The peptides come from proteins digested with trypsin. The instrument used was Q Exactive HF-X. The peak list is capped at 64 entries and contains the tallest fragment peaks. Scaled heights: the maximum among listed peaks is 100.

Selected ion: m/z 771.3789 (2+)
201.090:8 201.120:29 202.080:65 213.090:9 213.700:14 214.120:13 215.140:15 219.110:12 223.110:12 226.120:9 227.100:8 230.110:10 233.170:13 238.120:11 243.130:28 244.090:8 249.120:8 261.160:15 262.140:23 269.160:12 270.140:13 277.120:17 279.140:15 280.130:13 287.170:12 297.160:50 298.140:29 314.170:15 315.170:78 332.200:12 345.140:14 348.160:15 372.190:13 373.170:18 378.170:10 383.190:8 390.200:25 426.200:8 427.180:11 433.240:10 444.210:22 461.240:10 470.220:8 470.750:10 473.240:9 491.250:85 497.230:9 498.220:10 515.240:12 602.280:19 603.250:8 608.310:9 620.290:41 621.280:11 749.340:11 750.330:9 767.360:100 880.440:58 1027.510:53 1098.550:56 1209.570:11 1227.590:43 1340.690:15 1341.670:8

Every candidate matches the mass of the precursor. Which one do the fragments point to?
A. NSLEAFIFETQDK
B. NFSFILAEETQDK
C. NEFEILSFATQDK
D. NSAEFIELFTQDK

Pick A, NSLEAFIFETQDK.

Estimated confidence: 99%
Matched peaks: 202.080 [b2], 261.160 [FI internal], 262.140 [y2], 277.120 [FE internal], 287.170 [a3], 297.160 [b3-H2O], 298.140 [b3-NH3], 314.170 [LEA internal], 315.170 [b3], 332.200 [AFI internal], 345.140 [TQD internal], 372.190 [y3-H2O], 373.170 [y3-NH3], 378.170 [FET internal], 390.200 [y3], 426.200 [b4-H2O], 427.180 [b4-NH3], 444.210 [b4], 461.240 [LEAF internal], 473.240 [y4-H2O], 491.250 [y4], 497.230 [b5-H2O], 498.220 [b5-NH3], 515.240 [b5], 602.280 [y5-H2O], 620.290 [y5], 749.340 [y6-H2O], 750.330 [y6-NH3], 767.360 [y6], 880.440 [y7], 1027.510 [y8], 1098.550 [y9], 1209.570 [y10-H2O], 1227.590 [y10], 1340.690 [y11]